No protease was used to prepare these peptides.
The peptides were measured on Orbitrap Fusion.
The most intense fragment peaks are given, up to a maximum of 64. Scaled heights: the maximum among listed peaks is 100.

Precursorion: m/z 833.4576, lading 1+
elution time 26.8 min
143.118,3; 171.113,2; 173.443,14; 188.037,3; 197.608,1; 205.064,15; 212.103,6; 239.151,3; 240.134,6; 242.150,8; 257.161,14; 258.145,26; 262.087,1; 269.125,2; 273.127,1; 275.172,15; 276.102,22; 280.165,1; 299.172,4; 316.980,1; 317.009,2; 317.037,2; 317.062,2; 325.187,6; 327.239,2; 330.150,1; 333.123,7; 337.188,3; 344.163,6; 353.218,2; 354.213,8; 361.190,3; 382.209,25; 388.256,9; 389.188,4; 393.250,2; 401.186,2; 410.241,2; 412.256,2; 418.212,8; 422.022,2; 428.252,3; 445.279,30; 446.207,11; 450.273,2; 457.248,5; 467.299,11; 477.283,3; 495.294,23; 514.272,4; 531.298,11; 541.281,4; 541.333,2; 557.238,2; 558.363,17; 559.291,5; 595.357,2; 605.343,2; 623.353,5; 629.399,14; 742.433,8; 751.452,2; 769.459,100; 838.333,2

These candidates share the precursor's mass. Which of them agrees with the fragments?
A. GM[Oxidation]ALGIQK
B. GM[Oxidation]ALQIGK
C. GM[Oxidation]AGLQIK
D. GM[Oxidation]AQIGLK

GM[Oxidation]ALGIQK, listed as A. Tally of matched b and y ions: 10 for A, 6 for B, 7 for C and 4 for D.

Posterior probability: 99%
Peak labels: [(205.064, "b2"), (212.103, "b3-CH4SO"), (242.150, "internal ALG"), (257.161, "y2-H2O"), (275.172, "y2"), (276.102, "b3"), (299.172, "internal GIQ"), (325.187, "b4-CH4SO"), (361.190, "a4"), (382.209, "b5-CH4SO"), (388.256, "y3"), (389.188, "b4"), (412.256, "internal LGIQ"), (418.212, "a5"), (428.252, "y4-NH3"), (445.279, "y4"), (446.207, "b5"), (495.294, "b6-CH4SO"), (531.298, "a6"), (541.281, "b6-H2O"), (541.333, "y5-NH3"), (558.363, "y5"), (559.291, "b6"), (623.353, "b7-CH4SO"), (629.399, "y6"), (769.459, "precursor-CH4SO")]